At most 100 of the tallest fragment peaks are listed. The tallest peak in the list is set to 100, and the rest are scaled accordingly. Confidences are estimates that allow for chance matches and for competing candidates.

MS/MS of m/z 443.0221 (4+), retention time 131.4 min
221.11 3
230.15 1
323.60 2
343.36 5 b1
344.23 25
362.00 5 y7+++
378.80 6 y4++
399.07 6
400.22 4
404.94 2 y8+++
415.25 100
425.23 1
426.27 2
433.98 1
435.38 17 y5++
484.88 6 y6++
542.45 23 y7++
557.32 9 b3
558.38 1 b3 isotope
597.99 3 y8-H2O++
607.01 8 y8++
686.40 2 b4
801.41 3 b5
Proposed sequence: [TMT6plex]-ITLEDVISHRK[TMT6plex] (prob. 99%)
Mods: a TMT 6/10/11-plex tag on the N-terminus and a TMT 6/10/11-plex tag on K11 | Elemental formula: C73[13C]8H139N19[15N]2O22 | Theoretical neutral mass: 1768.0613 Da | Mass error: -1.1 ppm | Matched intensity: 39% | Cleavages seen: 6 of 10 | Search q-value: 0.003 | Protein's organism: Mus musculus | Precursor neutral mass: 1768.059 Da | Residues whose order the peaks leave open: T2-L3, S8-K11

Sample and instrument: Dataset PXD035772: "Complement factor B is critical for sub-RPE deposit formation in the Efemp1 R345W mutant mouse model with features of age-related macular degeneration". Sampled organism(s): Mus musculus. Enzyme used for proteolysis: trypsin. Peptides were fragmented with CID and the spectra were recorded on Orbitrap Fusion Lumos. Fragment tolerance: 0.5 m/z.